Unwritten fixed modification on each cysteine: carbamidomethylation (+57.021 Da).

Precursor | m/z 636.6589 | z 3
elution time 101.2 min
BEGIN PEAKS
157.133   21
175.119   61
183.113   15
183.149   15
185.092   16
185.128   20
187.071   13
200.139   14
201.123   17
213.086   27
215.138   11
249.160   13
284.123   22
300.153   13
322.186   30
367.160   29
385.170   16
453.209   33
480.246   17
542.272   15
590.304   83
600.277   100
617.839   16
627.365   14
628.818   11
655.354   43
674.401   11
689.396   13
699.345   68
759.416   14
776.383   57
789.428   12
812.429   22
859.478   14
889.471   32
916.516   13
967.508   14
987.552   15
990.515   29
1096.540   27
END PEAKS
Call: YIQHLPSAGELVFYDR
Confidence: very strong, 99%
Mods: none | Calculated mass: 1906.9577 Da | Precursor mass error: -1.5 ppm | Matched intensity: 41% | Cleavages seen: 8 of 15 | Neutral mass: 1906.955 Da | Order taken from the database: Y1-H4, P6-G9, Y14-D15
Assigned peaks:
y4 600.277
y5 699.345
y1 175.119
b5 655.354
y3 453.209
b10 1096.540
y6 812.429
b4 542.272
b9 967.508
a5 627.365
a2 249.160
internal GEL 300.153

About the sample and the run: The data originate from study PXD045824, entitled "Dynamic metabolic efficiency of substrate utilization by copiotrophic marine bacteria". The study covers Alteromonas macleodii and Ruegeria pomeroyi DSS-3. The sample: strain: DSS-3; material: cells; medium: acetate. The proteins underwent trypsin digestion. Mass spectrometer used: Orbitrap Fusion.